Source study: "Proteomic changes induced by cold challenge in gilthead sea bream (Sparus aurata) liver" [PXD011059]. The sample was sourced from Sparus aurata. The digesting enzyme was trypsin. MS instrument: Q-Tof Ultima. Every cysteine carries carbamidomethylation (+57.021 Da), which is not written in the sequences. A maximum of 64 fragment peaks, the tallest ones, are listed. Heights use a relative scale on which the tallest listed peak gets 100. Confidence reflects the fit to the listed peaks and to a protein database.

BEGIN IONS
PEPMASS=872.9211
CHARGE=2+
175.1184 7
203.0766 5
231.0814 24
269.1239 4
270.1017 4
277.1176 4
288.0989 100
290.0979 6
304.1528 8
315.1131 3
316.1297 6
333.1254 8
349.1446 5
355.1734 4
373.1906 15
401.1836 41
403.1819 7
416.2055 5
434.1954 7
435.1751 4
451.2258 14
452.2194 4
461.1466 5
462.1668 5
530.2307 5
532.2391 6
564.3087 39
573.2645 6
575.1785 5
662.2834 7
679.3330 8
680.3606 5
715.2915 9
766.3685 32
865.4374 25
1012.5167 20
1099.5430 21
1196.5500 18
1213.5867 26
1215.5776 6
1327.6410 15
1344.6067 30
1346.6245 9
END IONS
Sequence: [Dimethyl]-AMGIMNSFVSDIFER
Confidence: 0.90
PTMs: dimethylation on the N-terminus
Elemental formula: C77H121N19O23S2
Theoretical neutral mass: 1743.8324 Da
Share of listed intensity explained: 48%
Cleavages seen: 11 of 14
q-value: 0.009
Peak annotations:
m/z 564.31: y4
m/z 766.37: y6
m/z 1344.61: y11
m/z 1213.59: y10
m/z 865.44: y7
m/z 1099.54: y9
m/z 1012.52: y8
m/z 1196.55: y10-NH3
m/z 451.23: y3
m/z 333.13: internal MNS
m/z 304.15: y2
m/z 679.33: y5
m/z 434.20: y3-NH3
m/z 175.12: y1
m/z 532.24: b5
m/z 349.14: internal NSF
m/z 277.12: internal FE
m/z 315.11: internal MNS-H2O